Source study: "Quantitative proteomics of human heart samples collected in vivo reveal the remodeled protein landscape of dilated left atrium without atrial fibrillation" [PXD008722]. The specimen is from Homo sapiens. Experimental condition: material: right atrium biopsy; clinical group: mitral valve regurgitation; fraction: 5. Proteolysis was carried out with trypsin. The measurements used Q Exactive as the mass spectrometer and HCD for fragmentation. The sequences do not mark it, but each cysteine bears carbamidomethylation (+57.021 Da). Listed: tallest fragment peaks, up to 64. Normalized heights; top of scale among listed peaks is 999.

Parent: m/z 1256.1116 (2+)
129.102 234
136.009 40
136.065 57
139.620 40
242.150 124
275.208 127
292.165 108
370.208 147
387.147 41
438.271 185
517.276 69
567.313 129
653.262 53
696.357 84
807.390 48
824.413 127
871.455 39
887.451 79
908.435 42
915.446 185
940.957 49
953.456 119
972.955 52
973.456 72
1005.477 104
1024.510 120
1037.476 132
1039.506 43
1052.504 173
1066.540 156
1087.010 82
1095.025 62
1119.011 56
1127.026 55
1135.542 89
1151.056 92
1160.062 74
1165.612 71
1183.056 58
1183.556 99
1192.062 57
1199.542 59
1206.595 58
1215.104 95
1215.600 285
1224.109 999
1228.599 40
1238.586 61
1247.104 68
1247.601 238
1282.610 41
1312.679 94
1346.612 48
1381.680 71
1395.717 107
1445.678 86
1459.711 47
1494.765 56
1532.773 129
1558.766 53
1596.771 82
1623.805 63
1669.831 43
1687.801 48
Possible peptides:
1) LQQFFNHHM(ox)FVLEQEEYKK (99%)
Monoisotopic mass: 2510.2053 Da
Cleavages seen: 15 of 18
Observed mass: 2510.209 Da
Peaks accounted for: y_1-H2O = 129.10, b_2 = 242.15, y_2 = 275.21, internal YK = 292.17, b_3 = 370.21, y_3 = 438.27, b_4 = 517.28, y_4 = 567.31, y_5 = 696.36, y_6-NH3 = 807.39, y_6 = 824.41, a_7 = 887.45, b_14^2 = 908.44, b_7 = 915.45, y_7 = 953.46, b_15^2 = 972.96, b_15^2+i = 973.46, a_8 = 1024.51, b_16^2 = 1037.48, b_8 = 1052.50, y_8 = 1066.54, b_17^2 = 1119.01, y_17-NH3^2 = 1127.03, y_17^2 = 1135.54, y_9 = 1165.61, b_18^2 = 1183.06, b_18^2+i = 1183.56, b_9 = 1199.54, p-CH4SO^2 = 1224.11, p-H2O^2 = 1247.10, p-NH3^2 = 1247.60, b_10-CH4SO = 1282.61, y_10 = 1312.68, b_10 = 1346.61, b_11-CH4SO = 1381.68, y_11-CH4SO = 1395.72, b_11 = 1445.68, y_11 = 1459.71, b_12-CH4SO = 1494.77, y_12-CH4SO = 1532.77, b_12 = 1558.77, y_12 = 1596.77, b_13-CH4SO = 1623.81, y_13-CH4SO = 1669.83, b_13 = 1687.80